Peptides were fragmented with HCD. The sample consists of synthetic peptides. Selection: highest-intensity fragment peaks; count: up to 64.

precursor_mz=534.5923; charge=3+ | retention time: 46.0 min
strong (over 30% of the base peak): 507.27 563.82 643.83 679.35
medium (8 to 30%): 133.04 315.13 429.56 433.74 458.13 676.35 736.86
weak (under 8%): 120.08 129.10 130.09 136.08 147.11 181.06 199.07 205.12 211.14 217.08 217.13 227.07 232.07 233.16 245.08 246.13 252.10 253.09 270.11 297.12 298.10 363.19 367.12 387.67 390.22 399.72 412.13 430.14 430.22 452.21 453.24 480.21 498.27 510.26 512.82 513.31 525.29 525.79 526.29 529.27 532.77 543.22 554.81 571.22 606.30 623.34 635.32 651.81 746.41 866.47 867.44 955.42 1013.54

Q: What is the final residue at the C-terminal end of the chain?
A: Lysine, written K.

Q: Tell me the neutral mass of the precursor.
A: By the relation M = (m/z − 1.00728) × 3, M is 1600.755 Da.

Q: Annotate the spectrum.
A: {"147.11": "y1 +K", "363.19": "y3 +SE", "510.26": "y4 +F", "623.34": "y5 +L", "390.22": "y6(2+) +R", "866.47": "y7 +S", "433.74": "y7(2+)", "1013.54": "y8 +F", "507.27": "y8(2+)", "563.82": "y9(2+) +I", "643.83": "y10(2+) +C[Carbamidomethyl]", "429.56": "y10(3+)", "679.35": "y11(2+) +A", "453.24": "y11(3+)", "736.86": "y12(2+) +D", "245.08": "b2 +ED", "129.10": "y1-H2O", "130.09": "y1-NH3", "498.27": "y8-H2O(2+)", "554.81": "y9-H2O(2+)", "635.32": "y10-NH3(2+)", "227.07": "b2-H2O", "298.10": "b3-H2O", "458.13": "b4-H2O", "571.22": "b5-H2O", "217.08": "a2", "232.07": "internal AC[Carbamidomethyl]", "120.08": "imm F", "133.04": "imm C(cam)"}

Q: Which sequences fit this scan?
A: EDAC[Carbamidomethyl]IFSRLFSEK
Estimated probability: 0.99